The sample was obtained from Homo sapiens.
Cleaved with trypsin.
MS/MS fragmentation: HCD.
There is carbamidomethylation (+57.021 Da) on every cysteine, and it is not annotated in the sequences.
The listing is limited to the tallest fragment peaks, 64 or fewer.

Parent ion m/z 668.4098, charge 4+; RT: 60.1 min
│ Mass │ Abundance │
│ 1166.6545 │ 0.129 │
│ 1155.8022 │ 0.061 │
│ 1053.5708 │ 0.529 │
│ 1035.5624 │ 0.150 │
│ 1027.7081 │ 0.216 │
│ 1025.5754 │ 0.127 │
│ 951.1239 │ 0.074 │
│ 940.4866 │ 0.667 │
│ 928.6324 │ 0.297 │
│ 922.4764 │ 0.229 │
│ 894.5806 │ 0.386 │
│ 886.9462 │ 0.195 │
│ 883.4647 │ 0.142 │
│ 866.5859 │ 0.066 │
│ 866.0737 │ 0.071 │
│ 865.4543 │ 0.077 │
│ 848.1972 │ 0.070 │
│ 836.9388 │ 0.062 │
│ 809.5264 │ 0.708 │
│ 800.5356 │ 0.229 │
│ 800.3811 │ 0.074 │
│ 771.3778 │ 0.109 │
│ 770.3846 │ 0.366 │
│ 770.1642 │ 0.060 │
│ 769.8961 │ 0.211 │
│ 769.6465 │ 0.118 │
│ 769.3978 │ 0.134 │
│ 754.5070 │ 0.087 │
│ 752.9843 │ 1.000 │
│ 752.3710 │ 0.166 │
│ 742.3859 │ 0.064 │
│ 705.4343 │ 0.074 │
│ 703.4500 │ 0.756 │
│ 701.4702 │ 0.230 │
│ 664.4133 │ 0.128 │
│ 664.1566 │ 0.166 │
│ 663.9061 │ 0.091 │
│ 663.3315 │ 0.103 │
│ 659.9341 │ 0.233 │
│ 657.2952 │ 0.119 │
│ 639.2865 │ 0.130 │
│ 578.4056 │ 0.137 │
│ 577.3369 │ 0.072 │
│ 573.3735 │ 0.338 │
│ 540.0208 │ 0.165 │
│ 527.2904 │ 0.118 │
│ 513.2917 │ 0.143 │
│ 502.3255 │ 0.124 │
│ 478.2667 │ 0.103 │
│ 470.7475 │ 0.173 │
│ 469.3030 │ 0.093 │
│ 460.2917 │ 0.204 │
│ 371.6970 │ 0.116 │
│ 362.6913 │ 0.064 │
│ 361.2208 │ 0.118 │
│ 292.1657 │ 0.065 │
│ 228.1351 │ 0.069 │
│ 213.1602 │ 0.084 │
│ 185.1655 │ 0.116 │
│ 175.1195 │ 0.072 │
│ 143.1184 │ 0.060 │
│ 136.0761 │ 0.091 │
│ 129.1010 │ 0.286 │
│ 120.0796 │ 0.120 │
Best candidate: EGANREILGIIVSYKVKVKLVVSR
Estimated confidence: high
PTMs: none
Molecular formula: C121H212N34O33
Calculated mass: 2669.5956 Da
Mass error: +5.4 ppm
Matched intensity: 81%
Backbone bonds with an ion: 17 of 23
Source protein: Beta-arrestin-1 (ARRB1, P49407)
Location: 308-331
Species: Homo sapiens
Residues whose order the peaks leave open: E1-E6, V22-S23
Fragment matches:
752.9843,y13²⁺
703.4500,y12²⁺
809.5264,y14²⁺
940.4866,b9
1053.5708,b10
894.5806,y16²⁺
770.3846,b7
573.3735,y5
928.6324,y8
659.9341,y11²⁺
701.4702,y6
800.5356,y7
922.4764,b9-H2O
1027.7081,y9
460.2917,y4
470.7475,b9²⁺
664.1566,prec-NH3⁴⁺
752.3710,b7-H2O
540.0208,y14³⁺
1035.5624,b10-H2O
883.4647,b8
578.4056,y10²⁺
639.2865,b6-H2O
1166.6545,b11
664.4133,prec-NH3⁴⁺+i
1025.5754,a10
502.3255,y13³⁺
657.2952,b6
527.2904,b10²⁺
361.2208,y3
185.1655,int(IV-CO)
478.2667,int(VSYK)
469.3030,y12³⁺
136.0761,Y immonium
663.9061,prec-H2O⁴⁺
213.1602,int(IV)
865.4543,b8-H2O
951.1239,y17²⁺
175.1195,y1
866.0737,y15²⁺
292.1657,int(YK)
742.3859,a7
1155.8022,y10